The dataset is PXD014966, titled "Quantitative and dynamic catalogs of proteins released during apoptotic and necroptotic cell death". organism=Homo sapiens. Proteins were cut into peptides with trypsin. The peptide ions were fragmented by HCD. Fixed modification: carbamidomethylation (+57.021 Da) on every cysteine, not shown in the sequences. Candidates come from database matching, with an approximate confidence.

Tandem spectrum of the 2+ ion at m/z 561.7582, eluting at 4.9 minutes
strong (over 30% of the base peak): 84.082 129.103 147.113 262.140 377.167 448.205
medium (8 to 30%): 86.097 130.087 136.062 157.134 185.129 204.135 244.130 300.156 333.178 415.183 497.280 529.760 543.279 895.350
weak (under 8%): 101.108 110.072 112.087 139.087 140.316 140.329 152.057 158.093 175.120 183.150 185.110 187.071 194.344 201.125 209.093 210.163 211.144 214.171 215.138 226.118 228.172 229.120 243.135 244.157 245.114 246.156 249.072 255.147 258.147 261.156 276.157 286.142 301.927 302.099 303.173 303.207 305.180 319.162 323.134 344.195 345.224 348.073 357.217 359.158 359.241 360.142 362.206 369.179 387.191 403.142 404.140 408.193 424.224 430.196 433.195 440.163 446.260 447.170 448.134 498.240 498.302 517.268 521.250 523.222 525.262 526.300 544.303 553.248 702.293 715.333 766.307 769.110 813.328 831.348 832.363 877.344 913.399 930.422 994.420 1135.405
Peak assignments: {"y(1)": 147.11, "y(2)": 261.16, "y(3)": 408.19, "y(4)": 523.22, "y(6)": 766.31, "y(7)": 895.35, "y(8)": 994.42, "b(2)": 228.17, "b(3)": 357.22, "b(6)": 715.33, "y(1)-H2O": 129.10, "y(1)-NH3": 130.09, "y(2)-NH3": 244.13, "y(3)-CH4SO": 344.20, "y(7)-CH4SO": 831.35, "y(7)-H2O": 877.34, "y(8)-CH4SO": 930.42, "b(2)-H2O": 210.16, "b(2)-NH3": 211.14, "a(1)": 101.11, "p-CH4SO++": 529.76, "p-NH3++": 553.25, "immonium K-NH3": 84.08}
Putative peptide: KVENEDM[+15.9949]NK [strong, 90%]
PTMs: oxidation on M7 | Molecular formula: C44H75N13O19S | Calculated monoisotopic mass: 1121.5023 Da | Error: -0.4 ppm | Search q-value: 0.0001 | Observed mass: 1121.502 Da | Residues whose order the peaks leave open: N4-E5